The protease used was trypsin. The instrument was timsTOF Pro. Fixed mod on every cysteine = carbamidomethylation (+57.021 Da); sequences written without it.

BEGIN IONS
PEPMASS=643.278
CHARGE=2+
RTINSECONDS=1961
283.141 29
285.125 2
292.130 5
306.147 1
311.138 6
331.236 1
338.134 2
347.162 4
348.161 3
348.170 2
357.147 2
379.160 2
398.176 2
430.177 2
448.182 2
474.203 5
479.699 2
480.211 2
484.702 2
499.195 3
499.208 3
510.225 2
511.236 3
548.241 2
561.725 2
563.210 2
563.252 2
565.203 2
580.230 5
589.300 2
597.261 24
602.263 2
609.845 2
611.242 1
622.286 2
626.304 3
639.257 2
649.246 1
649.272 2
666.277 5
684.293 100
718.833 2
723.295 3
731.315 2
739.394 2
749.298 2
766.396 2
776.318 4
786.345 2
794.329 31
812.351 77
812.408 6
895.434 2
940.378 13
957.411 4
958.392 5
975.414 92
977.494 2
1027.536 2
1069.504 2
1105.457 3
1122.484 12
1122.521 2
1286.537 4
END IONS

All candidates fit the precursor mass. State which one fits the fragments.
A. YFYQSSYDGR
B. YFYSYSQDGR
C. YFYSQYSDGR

Candidate A. Matched b and y ion counts: 11 for A, 6 for B and 7 for C.

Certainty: 99%
Fragment ions: 283.141: a2, 292.130: int YQ, 311.138: b2, 338.134: int SSY, 347.162: y3, 379.160: int YQS, 474.203: b3, 479.699: y8-NH3(2+), 510.225: y4, 580.230: y5-NH3, 597.261: y5, 602.263: b4, 666.277: y6-H2O, 684.293: y6, 776.318: b6, 812.351: y7, 957.411: y8-H2O, 958.392: y8-NH3, 975.414: y8, 1105.457: y9-NH3, 1122.484: y9